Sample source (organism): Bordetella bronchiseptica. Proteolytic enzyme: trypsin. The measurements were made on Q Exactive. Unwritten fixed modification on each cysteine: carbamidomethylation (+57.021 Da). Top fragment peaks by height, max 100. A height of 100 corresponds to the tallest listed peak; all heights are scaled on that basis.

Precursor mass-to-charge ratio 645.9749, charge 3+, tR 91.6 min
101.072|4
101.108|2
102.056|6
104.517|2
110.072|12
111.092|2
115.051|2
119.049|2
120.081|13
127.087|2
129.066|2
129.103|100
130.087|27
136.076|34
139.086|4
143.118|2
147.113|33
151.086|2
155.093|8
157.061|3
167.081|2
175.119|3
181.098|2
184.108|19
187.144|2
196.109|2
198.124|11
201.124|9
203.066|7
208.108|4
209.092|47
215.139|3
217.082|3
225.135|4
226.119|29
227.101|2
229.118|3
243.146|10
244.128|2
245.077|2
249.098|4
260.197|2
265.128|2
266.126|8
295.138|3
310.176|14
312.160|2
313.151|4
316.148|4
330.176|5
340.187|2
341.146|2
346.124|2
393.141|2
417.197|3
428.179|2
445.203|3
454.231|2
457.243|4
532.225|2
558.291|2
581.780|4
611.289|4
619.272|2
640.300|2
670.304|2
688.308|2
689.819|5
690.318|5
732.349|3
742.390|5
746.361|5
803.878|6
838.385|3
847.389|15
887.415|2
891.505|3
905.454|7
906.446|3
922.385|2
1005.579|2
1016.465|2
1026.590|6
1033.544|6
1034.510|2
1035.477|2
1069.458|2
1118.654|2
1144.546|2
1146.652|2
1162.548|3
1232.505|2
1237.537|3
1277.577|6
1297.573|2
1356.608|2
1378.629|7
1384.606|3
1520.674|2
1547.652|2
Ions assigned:
* 101.072 = Q immonium
* 101.108 = K immonium
* 102.056 = E immonium
* 120.081 = F immonium
* 129.103 = y1-H2O+
* 130.087 = y1-NH3+
* 136.076 = Y immonium
* 147.113 = y1+
* 187.144 = internal-IT-CO
* 201.124 = internal-DI-CO
* 203.066 = internal-SD
* 215.139 = internal-IT
* 217.082 = internal-TD
* 225.135 = b2-H2O+
* 226.119 = b2-NH3+
* 229.118 = internal-DI
* 243.146 = b2+
* 245.077 = internal-DE
* 310.176 = y2+
* 313.151 = b3-NH3+
* 316.148 = internal-SDI
* 330.176 = b3+
* 346.124 = internal-TDE
* 417.197 = internal-SDIT
* 428.179 = b4-NH3+
* 445.203 = b4+
* 457.243 = y3+
* 558.291 = b5+
* 581.780 = y8++
* 640.300 = p-NH3+++
* 689.819 = y10++
* 690.318 = y10++ iso1
* 742.390 = y5+
* 746.361 = y11++
* 803.878 = y12++
* 838.385 = y13-H2O++
* 847.389 = y13++
* 905.454 = y6+
* 1144.546 = y8-H2O+
* 1162.548 = y8+
* 1277.577 = y9+
* 1378.629 = y10+
Candidate: NKSDITDEQYREFYK, 0.99
Theoretical neutral mass: 1934.9010 Da
Matched intensity: 64%
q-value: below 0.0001
Protein: Chaperone protein HtpG (htpG, Q7WQ31)
Location: 247-261
Organism: Bordetella bronchiseptica
Precursor neutral mass: 1934.903 Da
Stretches of unproven order: N1-K2, E8-Q9, R11-E12